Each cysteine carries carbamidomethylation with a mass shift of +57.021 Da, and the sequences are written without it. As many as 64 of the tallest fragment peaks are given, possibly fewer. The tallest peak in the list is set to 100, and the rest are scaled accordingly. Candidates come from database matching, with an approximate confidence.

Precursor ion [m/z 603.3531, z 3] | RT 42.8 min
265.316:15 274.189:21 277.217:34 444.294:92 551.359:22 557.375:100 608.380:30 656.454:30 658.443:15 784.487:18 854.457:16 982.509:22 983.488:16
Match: AVPVVLAAGMDQVLGIVR (prob. 0.60)
Measured neutral mass: 1807.037 Da
Labelled peaks: 274.19 [y2]; 444.29 [y4]; 551.36 [int PVVLAA]; 557.38 [y5]; 656.45 [y6]

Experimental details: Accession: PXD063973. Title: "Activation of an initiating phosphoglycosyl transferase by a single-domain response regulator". Species of origin: Myxococcus xanthus DK 1622. The sample: strain: DK1622 background; material: cells. Digestion enzyme: trypsin. Recorded with HCD fragmentation (instrument: Orbitrap Exploris 480).